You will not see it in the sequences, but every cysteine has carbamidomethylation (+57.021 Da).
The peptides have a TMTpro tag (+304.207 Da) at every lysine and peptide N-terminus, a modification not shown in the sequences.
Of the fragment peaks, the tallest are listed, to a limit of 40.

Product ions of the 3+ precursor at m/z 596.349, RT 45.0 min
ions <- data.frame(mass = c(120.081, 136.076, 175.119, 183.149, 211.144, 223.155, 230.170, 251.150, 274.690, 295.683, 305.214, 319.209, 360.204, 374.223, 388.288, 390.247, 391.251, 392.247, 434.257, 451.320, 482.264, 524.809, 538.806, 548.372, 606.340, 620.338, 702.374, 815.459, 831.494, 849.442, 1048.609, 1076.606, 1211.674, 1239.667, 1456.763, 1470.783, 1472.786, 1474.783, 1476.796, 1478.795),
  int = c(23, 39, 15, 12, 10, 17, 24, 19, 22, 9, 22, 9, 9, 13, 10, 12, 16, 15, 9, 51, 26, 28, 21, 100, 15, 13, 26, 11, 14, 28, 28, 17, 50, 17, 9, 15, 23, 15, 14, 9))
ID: EREFPLYPK (high)
Modified residues: only the fixed ones
Elemental formula: C72[13C]14H133N15[15N]4O21
Calculated mass: 1786.0275 Da
Share of listed intensity explained: 64%
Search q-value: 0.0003
Assigned peaks: 451.320 is y1; 548.372 is y2; 274.690 is y2++; 434.257 is b1; 295.683 is b2++; 360.204 is b3++; 482.264 is b5++; 1076.606 is b6; 538.806 is b6++; 1239.667 is b7; 620.338 is b7++; 702.374 is b3-NH3; 849.442 is b4-NH3; 1048.609 is a6; 1211.674 is a7; 183.149 is internal-PL-CO; 211.144 is internal-PL; 120.081 is imm F; 136.076 is imm Y; 305.214 is tag ion

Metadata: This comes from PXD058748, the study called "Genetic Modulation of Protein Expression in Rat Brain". Taxon: Rattus norvegicus. Recorded for this sample: material: whole brain. The digestion used trypsin. Fragment spectra were generated by HCD and measured on Orbitrap Fusion.